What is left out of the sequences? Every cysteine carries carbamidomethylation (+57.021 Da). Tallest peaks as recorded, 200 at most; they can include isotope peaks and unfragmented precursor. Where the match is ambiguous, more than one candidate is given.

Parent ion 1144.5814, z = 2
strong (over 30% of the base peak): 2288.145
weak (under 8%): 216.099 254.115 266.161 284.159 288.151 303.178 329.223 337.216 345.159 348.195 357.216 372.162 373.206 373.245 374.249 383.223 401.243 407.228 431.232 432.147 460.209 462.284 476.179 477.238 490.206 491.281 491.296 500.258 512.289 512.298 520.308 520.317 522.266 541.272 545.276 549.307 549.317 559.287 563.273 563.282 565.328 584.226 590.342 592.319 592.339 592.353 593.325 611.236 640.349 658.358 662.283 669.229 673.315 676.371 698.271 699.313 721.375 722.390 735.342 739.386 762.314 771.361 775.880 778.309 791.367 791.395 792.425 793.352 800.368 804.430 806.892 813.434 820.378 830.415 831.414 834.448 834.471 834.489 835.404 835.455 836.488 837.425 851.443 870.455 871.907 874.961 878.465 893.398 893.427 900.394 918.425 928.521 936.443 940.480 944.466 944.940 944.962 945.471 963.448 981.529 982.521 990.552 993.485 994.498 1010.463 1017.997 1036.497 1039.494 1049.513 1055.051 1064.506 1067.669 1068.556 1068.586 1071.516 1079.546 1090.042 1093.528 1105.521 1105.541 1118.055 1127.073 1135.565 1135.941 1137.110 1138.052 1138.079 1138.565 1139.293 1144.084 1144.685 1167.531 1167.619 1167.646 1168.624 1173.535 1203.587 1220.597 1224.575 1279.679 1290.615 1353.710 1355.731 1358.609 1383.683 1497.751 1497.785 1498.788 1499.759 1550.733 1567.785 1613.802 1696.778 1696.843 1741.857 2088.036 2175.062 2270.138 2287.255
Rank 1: LSTVFQDGSWVSFLETSEKK [high]
Modified residues: none
Elemental formula: C104H158N24O34
Precursor mass error: +4.8 ppm
Explained intensity: 57%
Bonds covered: 14 of 19
Residues the ladder does not order: T3-V4, F5-Q6, G8-S9, S17-K19
Interpreted peaks:
491.281,y4
592.339,y5 +T
721.375,y6 +E
834.448,y7 +L
981.529,y8 +F
1068.556,y9 +S
1167.619,y10 +V
1353.710,y11 +W
1497.751,y13 +GS
806.892,y14 2+ +D
944.466,y16 2+ +FQ
2088.036,y18 +TV
2175.062,y19 +S
401.243,b4
676.371,b6 +FQ
791.395,b7 +D
1220.597,b11
1567.785,b14 +SFL
1696.843,b15 +E
1071.516,b19 2+
284.159,b3-H2O
383.223,b4-H2O
658.358,b6-H2O
830.415,b8-H2O
918.425,b9-NH3
1203.587,b11-NH3
1290.615,b12-NH3
1550.733,b14-NH3
373.245,a4
1135.565,precursor-H2O 2+
2288.145,precursor
831.414,b8-H2O iso1

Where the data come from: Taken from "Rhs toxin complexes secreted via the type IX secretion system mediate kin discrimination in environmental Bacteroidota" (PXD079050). The sample was obtained from Chryseobacterium nematophagum. The sample: material: culture supernatant (secreted proteins); time: overnight culture; extract: TCA precipitation. Protease: trypsin. Acquisition instrument: timsTOF HT.